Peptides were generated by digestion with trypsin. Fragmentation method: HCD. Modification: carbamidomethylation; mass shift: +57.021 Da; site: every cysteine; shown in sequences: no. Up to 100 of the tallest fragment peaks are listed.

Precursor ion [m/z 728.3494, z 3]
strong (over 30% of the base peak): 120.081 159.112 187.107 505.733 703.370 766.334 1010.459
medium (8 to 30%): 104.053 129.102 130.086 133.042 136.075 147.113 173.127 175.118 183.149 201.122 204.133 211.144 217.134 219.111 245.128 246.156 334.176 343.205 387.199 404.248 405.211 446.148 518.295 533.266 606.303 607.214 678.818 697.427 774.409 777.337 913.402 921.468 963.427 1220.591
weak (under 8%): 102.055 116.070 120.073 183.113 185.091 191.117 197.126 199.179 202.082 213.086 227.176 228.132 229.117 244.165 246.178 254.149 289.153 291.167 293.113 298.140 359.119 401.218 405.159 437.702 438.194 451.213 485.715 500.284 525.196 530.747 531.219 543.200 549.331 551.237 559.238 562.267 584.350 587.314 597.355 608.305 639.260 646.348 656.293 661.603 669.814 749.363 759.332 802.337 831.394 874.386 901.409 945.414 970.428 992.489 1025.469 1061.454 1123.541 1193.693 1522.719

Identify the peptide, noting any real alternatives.
1. SVFALSNEDPLPFCSDLSGK	99%

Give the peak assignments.
1010.459 -> y9+, 505.733 -> y9++, 120.081 -> imm(F), 159.112 -> a2+, 766.334 -> y7+, 187.107 -> b2+, 913.402 -> y8+, 334.176 -> b3+, 217.134 -> int PF-CO, 405.211 -> b4+, 147.113 -> y1+, 963.427 -> b9+, 201.122 -> int LS, 1220.591 -> y11+, 245.128 -> int PF, 183.149 -> int PL-CO, 129.102 -> y1-H2O+, 446.148 -> int SNED, 173.127 -> int LS-CO, 606.303 -> y6+, 518.295 -> b5+, 133.042 -> imm(C(cam)), 219.111 -> int FA, 387.199 -> b4-H2O+, 130.086 -> y1-NH3+, 607.214 -> int PFCSD, 404.248 -> y4+, 204.133 -> y2+, 211.144 -> int PL, 291.167 -> y3+, 405.159 -> int PFC, 1123.541 -> y10+, 191.117 -> int FA-CO, 202.082 -> int SN, 500.284 -> b5-H2O+, 102.055 -> imm(E), 359.119 -> int NED, 562.267 -> y10++, 229.117 -> int DL, 183.113 -> int LS-H2O, 945.414 -> b9-H2O+, 213.086 -> int DP, 587.314 -> b6-H2O+, 831.394 -> b8-NH3+, 185.091 -> int DP-CO

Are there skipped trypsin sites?
The peptide contains none.

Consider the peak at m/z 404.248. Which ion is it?
The annotation at m/z 404.248 is y4+, which stands for the last 4 residues (LSGK), charge 1+.